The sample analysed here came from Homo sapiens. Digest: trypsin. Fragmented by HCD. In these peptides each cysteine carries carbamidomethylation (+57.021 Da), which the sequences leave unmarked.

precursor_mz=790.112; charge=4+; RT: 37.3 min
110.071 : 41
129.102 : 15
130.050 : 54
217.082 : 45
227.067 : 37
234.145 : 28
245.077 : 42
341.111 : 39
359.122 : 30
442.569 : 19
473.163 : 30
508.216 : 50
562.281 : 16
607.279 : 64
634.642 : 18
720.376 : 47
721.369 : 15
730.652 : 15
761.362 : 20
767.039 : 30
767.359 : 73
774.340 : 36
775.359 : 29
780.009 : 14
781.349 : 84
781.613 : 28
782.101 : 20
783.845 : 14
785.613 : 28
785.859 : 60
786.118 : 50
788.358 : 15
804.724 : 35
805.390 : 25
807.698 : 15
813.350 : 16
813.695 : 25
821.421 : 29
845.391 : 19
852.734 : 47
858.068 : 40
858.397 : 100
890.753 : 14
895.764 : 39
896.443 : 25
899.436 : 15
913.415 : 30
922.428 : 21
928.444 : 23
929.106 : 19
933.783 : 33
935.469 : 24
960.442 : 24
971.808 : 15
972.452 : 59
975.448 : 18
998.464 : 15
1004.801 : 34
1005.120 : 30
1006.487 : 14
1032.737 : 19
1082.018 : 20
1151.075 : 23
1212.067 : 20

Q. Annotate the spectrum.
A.
- y2, 234.145
- y4, 508.216
- y5, 607.279
- y6, 720.376
- y7, 821.421
- y8, 935.469
- y9, 1006.487
- y20+++, 767.039
- y21+++, 804.724
- y22+++, 858.068
- y23+++, 895.764
- y24+++, 933.783
- y25+++, 971.808
- b2, 245.077
- b3, 359.122
- b4, 473.163
- b21+++, 813.350
- b25+++, 975.448
- y1-H2O, 129.102
- b2-H2O, 227.067
- b3-H2O, 341.111
- b15-NH3++, 913.415
- a1, 130.050
- a2, 217.082
- parent-H2O++++, 785.613
- parent-NH3++++, 785.859
- imm. H, 110.071
- y22+++ M+1, 858.397

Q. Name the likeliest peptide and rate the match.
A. [+42.0106]-DSNNLCLHFNPRFNAHGDANTIVCNSK
How sure: very strong

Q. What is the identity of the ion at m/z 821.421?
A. The peak at m/z 821.421 is the ion y7, which here means the last 7 residues (TIVCNSK), charge 1+.